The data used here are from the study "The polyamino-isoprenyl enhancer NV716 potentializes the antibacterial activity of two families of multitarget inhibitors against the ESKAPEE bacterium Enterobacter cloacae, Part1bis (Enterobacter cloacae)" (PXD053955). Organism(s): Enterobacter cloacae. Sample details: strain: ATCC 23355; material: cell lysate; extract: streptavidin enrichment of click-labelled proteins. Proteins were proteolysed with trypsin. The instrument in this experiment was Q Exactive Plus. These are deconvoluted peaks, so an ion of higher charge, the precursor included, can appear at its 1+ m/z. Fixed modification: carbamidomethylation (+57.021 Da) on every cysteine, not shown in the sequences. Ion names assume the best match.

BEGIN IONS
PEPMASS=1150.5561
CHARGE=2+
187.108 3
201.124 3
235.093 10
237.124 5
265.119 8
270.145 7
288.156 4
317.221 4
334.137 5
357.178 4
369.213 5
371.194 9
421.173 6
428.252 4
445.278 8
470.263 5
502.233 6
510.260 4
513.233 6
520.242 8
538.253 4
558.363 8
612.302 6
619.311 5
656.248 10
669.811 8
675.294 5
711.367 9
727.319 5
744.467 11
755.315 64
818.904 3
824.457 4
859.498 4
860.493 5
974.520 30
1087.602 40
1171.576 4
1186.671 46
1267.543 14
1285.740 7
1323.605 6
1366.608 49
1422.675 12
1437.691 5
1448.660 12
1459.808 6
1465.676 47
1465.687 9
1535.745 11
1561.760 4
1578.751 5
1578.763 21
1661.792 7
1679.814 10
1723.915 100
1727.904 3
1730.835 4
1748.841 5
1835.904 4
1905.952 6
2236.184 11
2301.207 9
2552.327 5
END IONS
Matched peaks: 235.093 [y2 +SE], 656.248 [b6], 755.315 [b7 +V], 1267.543 [b11], 1366.608 [b12 +V], 1465.676 [b13 +V], 1578.763 [b14 +I], 1679.814 [b15 +T], 675.294 [b12-NH3++], 1448.660 [b13-NH3], 1661.792 [b15-H2O], 1748.841 [b16-H2O], 727.319 [a7], 1437.691 [a13], 270.145 [internal TSV-H2O], 288.156 [internal TSV], 513.233 [internal PK(+43.01)ED], 612.302 [internal PK(+43.01)EDV], 711.367 [internal PK(+43.01)EDVV]
Best candidate: SGMHQDVPK(+43.01)EDVVITSVTVSE
Certainty: 40%
Competing matches: none
Precursor neutral mass: 2299.098 Da